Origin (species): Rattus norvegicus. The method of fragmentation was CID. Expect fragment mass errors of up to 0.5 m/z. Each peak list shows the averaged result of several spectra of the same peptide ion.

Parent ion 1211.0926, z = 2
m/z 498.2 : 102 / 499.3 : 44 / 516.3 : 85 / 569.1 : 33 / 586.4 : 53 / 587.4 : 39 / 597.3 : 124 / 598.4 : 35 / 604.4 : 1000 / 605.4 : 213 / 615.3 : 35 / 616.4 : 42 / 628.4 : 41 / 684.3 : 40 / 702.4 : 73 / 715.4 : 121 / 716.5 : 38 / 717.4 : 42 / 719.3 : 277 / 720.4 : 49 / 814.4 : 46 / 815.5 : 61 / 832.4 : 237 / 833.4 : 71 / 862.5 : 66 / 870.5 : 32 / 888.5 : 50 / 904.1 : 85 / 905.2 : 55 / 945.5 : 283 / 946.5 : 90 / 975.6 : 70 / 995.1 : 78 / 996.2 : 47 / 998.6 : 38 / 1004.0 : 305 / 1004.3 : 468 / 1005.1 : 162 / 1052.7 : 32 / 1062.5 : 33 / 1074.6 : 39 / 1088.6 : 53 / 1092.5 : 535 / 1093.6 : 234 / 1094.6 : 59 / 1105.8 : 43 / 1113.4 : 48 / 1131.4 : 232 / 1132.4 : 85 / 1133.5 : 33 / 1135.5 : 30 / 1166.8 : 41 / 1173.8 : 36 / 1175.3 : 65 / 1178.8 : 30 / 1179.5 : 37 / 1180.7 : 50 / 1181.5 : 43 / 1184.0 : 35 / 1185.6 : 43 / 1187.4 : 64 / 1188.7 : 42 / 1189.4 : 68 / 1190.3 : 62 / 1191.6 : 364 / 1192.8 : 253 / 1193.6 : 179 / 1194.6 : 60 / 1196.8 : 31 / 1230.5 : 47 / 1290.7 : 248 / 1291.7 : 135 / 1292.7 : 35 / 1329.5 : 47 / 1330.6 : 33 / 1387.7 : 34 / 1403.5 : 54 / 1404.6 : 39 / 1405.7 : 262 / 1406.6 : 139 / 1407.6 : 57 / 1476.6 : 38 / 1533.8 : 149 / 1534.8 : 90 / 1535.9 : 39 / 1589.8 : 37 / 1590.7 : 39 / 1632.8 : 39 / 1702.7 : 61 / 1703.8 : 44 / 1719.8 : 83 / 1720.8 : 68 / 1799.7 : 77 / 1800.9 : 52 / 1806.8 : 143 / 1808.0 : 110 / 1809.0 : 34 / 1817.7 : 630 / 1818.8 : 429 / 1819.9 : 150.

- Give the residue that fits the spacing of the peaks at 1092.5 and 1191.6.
  Difference 99.1, in line with valine (V) (residue mass 99.1).

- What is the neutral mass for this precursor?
  2420.171 Da; that is (m/z − 1.00728) times 2.

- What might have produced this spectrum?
  Q[Gln->pyro-Glu]TSDTVSGEKDVVFLIDGSEGVR, probability 99%

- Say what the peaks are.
  604.4 is y(6), 1817.7 is b(17), 1092.5 is y(10), 1004.3 is y(19)(2+), 1818.8 is b(17) iso1, 1191.6 is y(11), 945.5 is y(9), 719.3 is y(7), 1405.7 is y(13), 1290.7 is y(12), 832.4 is y(8), 1093.6 is y(10) iso1, 1131.4 is b(11), 605.4 is y(6) iso1, 1533.8 is y(14), 1806.8 is y(17), 1406.6 is y(13) iso1, 1291.7 is y(12) iso1, 597.3 is b(6)-18, 1808.0 is y(17) iso1, 498.2 is b(5)-18, 946.5 is y(9) iso1, 1534.8 is y(14) iso1, 516.3 is b(5), 904.1 is y(17)(2+), 1132.4 is b(11) iso1, 1719.8 is y(16), 833.4 is y(8) iso1, 1720.8 is y(16) iso1, 720.4 is y(7) iso1, 1113.4 is b(11)-18, 1230.5 is b(12), 1329.5 is b(13), 814.4 is y(8)-18, 499.3 is b(5)-18 iso1, 684.3 is b(7)-18, 1590.7 is b(15) iso1, 1476.6 is b(14), 1589.8 is b(15), 615.3 is b(6), 598.4 is b(6)-18 iso1, 1387.7 is y(13)-18, 1330.6 is b(13) iso1

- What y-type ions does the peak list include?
  y6, y7, y8, y9, y10, y11, y12, y13, y14, y16, y17 and y19.

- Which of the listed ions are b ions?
  b5, b6, b11, b12, b13, b14, b15 and b17.